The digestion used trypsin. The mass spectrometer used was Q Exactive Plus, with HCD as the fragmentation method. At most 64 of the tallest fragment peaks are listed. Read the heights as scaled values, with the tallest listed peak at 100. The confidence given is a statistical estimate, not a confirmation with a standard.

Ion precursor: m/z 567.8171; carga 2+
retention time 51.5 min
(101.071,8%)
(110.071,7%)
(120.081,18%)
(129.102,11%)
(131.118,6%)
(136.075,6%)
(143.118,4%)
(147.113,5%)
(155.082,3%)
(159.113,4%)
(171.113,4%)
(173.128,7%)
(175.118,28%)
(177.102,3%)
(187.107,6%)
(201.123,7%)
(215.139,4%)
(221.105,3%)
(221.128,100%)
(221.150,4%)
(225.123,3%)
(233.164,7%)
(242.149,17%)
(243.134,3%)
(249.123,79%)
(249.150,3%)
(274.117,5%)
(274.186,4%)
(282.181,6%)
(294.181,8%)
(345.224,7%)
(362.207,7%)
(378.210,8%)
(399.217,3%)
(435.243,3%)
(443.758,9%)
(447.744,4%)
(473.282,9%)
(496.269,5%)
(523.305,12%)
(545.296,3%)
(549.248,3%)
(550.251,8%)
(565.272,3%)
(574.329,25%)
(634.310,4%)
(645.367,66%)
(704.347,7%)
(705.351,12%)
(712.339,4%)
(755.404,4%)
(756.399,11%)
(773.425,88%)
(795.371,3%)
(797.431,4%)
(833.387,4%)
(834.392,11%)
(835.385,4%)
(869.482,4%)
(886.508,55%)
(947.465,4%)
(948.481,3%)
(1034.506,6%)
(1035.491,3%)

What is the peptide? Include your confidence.
TFIQATQAVR
Assignment confidence: 99%

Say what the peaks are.
101.071 → imm Q
120.081 → imm F
143.118 → internal AV-CO
171.113 → internal AV
175.118 → y1
221.128 → a2
242.149 → internal IQ
249.123 → b2
274.186 → y2
345.224 → y3
362.207 → b3
378.210 → y7-H2O++
435.243 → y8-NH3++
443.758 → y8++
473.282 → y4
574.329 → y5
645.367 → y6
756.399 → y7-NH3
773.425 → y7
869.482 → y8-NH3
886.508 → y8

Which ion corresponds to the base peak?
At m/z 221.128 the ion is a2, which denotes the first 2 residues (TF), charge 1+, minus CO.

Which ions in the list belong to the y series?
y1, y2, y3, y4, y5, y6, y7 and y8.